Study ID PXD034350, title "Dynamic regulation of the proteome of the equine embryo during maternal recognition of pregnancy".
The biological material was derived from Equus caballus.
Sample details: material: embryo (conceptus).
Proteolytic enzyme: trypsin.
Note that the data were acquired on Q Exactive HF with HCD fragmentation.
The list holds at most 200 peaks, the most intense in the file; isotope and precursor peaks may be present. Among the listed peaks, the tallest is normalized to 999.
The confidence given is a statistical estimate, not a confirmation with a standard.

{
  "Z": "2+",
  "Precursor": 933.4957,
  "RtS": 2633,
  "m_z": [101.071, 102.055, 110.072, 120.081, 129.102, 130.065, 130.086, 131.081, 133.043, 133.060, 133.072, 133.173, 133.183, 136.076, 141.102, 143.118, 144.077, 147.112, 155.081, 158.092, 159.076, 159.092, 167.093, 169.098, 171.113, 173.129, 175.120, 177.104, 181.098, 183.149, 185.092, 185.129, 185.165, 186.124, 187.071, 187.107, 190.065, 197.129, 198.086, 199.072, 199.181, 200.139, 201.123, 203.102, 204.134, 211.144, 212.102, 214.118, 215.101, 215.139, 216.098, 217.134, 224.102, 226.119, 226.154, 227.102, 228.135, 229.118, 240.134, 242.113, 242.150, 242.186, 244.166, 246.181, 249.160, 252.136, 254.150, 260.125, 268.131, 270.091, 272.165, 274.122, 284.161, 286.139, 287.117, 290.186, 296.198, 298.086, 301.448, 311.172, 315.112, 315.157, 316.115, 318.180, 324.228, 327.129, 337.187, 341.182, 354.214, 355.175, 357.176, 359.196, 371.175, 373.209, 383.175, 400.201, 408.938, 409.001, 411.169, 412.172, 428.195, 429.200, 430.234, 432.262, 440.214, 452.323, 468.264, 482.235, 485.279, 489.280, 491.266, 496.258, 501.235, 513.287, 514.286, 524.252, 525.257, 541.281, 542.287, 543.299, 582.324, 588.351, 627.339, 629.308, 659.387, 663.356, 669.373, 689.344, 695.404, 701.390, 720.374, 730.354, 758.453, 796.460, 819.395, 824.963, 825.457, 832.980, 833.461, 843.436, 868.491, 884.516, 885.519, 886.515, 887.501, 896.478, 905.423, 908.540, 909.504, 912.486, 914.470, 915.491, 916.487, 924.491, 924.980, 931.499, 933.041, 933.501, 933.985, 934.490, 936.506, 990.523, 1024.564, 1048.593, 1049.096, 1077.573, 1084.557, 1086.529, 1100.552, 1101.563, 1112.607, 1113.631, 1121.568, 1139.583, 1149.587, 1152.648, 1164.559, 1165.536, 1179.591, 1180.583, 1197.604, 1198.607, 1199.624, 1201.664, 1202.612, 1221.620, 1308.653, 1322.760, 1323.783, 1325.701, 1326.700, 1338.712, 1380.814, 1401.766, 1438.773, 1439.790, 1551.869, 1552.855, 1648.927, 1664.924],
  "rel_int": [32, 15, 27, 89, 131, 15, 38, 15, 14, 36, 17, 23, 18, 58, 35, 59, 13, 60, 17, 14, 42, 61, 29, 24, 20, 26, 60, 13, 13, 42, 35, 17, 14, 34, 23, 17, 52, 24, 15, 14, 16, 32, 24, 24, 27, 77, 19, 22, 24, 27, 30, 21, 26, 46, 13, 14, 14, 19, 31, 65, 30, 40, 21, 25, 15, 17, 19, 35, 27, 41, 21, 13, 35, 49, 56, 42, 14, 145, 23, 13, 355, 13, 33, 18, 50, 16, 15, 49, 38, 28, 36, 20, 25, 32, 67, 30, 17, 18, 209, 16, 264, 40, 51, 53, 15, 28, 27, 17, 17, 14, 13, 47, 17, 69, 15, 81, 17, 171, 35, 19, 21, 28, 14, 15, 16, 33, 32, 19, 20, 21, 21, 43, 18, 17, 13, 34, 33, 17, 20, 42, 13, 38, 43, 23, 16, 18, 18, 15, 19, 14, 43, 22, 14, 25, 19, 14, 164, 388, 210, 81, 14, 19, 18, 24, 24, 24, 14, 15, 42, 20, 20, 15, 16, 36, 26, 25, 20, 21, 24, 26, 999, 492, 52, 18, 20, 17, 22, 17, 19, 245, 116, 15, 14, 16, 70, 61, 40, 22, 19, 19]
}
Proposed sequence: [Carbamidomethyl]-C[Carbamidomethyl]PLLKPWALTFSYGR
Estimated confidence: 90%
PTMs: carbamidomethylation on the N-terminus and carbamidomethylation on C1; Molecular formula: C88H132N22O21S; Theoretical neutral mass: 1864.9658 Da; Mass error: +5.9 ppm; Bonds covered: 12 of 14; From protein: Fructose-bisphosphate aldolase (ALDOA, A0A3Q2L254); Residues: 334-348; Neutral mass: 1864.977 Da
Peak labels: 120.081 Imm-F | 133.043 Imm-C(cam) | 136.076 Imm-Y | 158.092 y1-NH3+ | 159.092 Imm-W | 175.120 y1+ | 183.149 int PL-CO | 185.129 int AL | 190.065 a1+ | 197.129 int LT-H2O | 211.144 int PL | 215.139 int LT | 226.154 int KP | 242.186 int LK | 287.117 a2+ | 315.112 b2+ | 316.115 b2+ isotope | 324.228 int PLL | 355.175 int PWA | 400.201 a3+ | 428.195 b3+ | 429.200 b3+ isotope | 452.323 int PLLK | 468.264 int PWAL | 482.235 y4+ | 513.287 a4+ | 514.286 a4+ isotope | 541.281 b4+ | 542.287 b4+ isotope | 629.308 y5+ | 663.356 y11++ | 669.373 b5+ | 730.354 y6+ | 824.963 y14++ | 825.457 y14++ isotope | 843.436 y7+ | 914.470 y8+ | 924.491 parent-H2O++ | 924.980 parent-NH3++ | 1100.552 y9+ | 1101.563 y9+ isotope | 1179.591 y10-H2O+ | 1180.583 y10-NH3+ | 1197.604 y10+ | 1198.607 y10+ isotope | 1325.701 y11+ | 1326.700 y11+ isotope | 1438.773 y12+ | 1551.869 y13+ | 1648.927 y14+